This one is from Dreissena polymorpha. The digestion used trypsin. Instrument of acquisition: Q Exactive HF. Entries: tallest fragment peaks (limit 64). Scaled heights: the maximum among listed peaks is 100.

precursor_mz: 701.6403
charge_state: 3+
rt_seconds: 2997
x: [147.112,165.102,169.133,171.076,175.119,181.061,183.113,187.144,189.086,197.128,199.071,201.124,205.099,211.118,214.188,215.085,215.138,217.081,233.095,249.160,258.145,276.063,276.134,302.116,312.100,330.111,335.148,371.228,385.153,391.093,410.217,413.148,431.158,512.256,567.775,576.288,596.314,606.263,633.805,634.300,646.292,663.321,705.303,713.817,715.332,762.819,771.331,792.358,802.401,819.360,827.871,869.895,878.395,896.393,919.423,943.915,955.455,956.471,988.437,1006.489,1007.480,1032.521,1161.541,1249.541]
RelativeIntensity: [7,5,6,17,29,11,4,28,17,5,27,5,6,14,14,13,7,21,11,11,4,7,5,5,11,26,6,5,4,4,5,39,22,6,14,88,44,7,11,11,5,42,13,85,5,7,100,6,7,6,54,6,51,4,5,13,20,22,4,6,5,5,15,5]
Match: ESMTLDC(cam)DQGFRPYNNR - very strong, 99%
Precursor error: +2.1 ppm; Explained intensity: 68%; Taxon: Dreissena polymorpha; Residues whose order the peaks leave open: E1-S2, G10-F11, P13-N16
Peak assignments:
175.119	y1
663.321	y5
410.217	y6++
512.256	y8++
576.288	y9++
633.805	y10++
713.817	y11++
771.331	y12++
827.871	y13++
878.395	y14++
943.915	y15++
217.081	b2
646.292	y5-NH3
802.401	y6-NH3
1006.489	y8-NH3
567.775	y9-NH3++
705.303	y11-NH3++
762.819	y12-NH3++
819.360	y13-NH3++
199.071	b2-H2O
330.111	b3-H2O
431.158	b4-H2O
189.086	a2
187.144	TL-CO internal
197.128	TL-H2O internal
205.099	GF internal
215.085	MT-H2O internal
215.138	TL internal
233.095	MT internal
276.063	DC(cam) internal
391.093	DC(cam)D internal